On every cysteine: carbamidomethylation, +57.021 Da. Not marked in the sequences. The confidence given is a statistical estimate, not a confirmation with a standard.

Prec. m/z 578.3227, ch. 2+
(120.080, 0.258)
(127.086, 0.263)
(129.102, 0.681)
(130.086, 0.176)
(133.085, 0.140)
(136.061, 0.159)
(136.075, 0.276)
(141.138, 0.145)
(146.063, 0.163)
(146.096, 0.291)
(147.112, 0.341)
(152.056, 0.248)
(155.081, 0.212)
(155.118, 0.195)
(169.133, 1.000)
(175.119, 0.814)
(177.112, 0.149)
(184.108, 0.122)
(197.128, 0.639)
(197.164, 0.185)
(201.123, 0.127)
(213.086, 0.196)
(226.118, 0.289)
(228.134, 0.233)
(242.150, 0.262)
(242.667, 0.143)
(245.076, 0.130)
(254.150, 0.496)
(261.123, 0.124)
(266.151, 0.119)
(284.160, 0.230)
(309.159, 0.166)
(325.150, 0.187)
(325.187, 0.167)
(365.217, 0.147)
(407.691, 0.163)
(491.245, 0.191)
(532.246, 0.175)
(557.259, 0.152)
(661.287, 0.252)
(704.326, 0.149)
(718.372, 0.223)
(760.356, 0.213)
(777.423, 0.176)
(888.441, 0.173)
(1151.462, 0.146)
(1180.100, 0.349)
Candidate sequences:
1. (+26.02)-VAGALVQNTEK | 0.90
Calculated mass: 1154.6295 Da | Error: +1.1 ppm | Explained intensity: 35% | Backbone bonds with an ion: 6 of 10 | Protein: Serine/threonine-protein phosphatase 6 regulatory subunit 1 (PPP6R1, Q9UPN7) | Location: 470-480 | Observed mass: 1154.631 Da | Stretches of unproven order: V1-A2, V6-Q7, N8-E10
Ions assigned: 129.102: y1-H2O, 130.086: y1-NH3, 147.112: y1, 169.133: a2, 197.128: b2, 242.150: internal GAL, 254.150: b3, 325.187: b4, 491.245: y4, 718.372: y6

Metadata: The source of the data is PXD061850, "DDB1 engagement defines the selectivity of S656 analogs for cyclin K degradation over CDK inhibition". Species sampled: Homo sapiens. Sample conditions: strain: OCI-AML5; material: cells. Cleaved with trypsin. Run on Q Exactive HF, fragmented with HCD.